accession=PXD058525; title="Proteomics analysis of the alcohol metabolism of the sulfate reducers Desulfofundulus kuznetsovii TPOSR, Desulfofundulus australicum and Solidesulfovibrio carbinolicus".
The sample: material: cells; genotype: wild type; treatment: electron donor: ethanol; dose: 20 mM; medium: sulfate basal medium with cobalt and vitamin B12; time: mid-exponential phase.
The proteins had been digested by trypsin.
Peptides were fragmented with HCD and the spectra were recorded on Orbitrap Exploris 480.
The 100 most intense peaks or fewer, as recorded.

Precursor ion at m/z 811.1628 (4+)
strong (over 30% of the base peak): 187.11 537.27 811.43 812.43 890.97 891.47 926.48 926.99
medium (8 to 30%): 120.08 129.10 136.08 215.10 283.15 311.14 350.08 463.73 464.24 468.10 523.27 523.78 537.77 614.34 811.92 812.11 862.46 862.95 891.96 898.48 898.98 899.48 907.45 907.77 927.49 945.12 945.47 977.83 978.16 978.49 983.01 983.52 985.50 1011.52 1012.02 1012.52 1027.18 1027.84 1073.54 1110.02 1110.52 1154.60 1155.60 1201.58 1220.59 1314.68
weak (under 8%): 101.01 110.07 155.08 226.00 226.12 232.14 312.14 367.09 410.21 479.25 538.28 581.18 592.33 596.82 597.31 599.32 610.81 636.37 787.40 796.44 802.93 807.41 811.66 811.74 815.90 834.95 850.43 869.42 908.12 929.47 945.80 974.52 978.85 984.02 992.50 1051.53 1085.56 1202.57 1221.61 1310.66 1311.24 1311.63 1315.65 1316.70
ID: RANHLYGNFFPEPQAMLTPDSKLPGLDGR
Confidence: 90%
Modifications: none
Calculated mass: 3240.6139 Da
Mass error: +2.5 ppm
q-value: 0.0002
Residues the ladder does not order: R1-H4, Y6-N8, P11-E12, P13-T18, P19-L23, P24-D27, G28-R29
Fragment annotation: immonium H at 110.07 | immonium F at 120.08 | immonium Y at 136.08 | y_2 at 232.14 | b_8^2+ at 463.73 | b_8^2+ isotope at 464.24 | b_4 at 479.25 | b_9^2+ at 537.27 | b_9^2+ isotope at 537.77 | b_9^2+ 2nd isotope at 538.28 | b_5 at 592.33 | y_17^3+ at 599.32 | b_10^2+ at 610.81 | y_6 at 614.34 | y_17^2+ at 898.48 | y_17^2+ isotope at 898.98 | y_17^2+ 2nd isotope at 899.48 | y_19^2+ at 1011.52 | y_19^2+ isotope at 1012.02 | y_19^2+ 2nd isotope at 1012.52 | b_9 at 1073.54 | y_11 at 1154.60 | y_11 isotope at 1155.60 | b_10 at 1220.59 | b_23^2+ at 1314.68